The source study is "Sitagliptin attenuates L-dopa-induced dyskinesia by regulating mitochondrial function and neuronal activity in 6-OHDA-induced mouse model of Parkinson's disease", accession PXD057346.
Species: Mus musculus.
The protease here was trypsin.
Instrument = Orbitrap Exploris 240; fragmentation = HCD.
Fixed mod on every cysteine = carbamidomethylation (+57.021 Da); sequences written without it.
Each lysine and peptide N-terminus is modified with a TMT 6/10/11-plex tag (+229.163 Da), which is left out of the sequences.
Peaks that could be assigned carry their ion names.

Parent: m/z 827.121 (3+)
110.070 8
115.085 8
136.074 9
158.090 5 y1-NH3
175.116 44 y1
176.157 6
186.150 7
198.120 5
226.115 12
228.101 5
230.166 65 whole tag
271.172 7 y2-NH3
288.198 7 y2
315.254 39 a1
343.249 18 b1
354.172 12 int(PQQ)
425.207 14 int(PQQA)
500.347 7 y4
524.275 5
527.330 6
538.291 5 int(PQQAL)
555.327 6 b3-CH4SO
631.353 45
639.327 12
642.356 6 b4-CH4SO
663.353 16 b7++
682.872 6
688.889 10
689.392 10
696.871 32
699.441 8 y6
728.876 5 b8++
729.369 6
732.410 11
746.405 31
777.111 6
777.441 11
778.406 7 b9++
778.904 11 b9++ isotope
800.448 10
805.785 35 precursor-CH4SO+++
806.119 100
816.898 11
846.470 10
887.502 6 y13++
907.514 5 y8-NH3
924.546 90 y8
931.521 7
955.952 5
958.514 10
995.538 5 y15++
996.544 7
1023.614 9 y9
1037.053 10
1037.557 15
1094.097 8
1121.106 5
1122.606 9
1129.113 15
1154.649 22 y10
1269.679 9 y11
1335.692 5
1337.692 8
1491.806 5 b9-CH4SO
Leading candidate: IM[+15.9949]ESFKN[+0.9840]MVPQQALVIR, almost certain, 99%
Elemental formula: C105[13C]8H189N25[15N]2O30S2
Monoisotopic mass: 2478.3744 Da
Bond coverage: 11 of 16
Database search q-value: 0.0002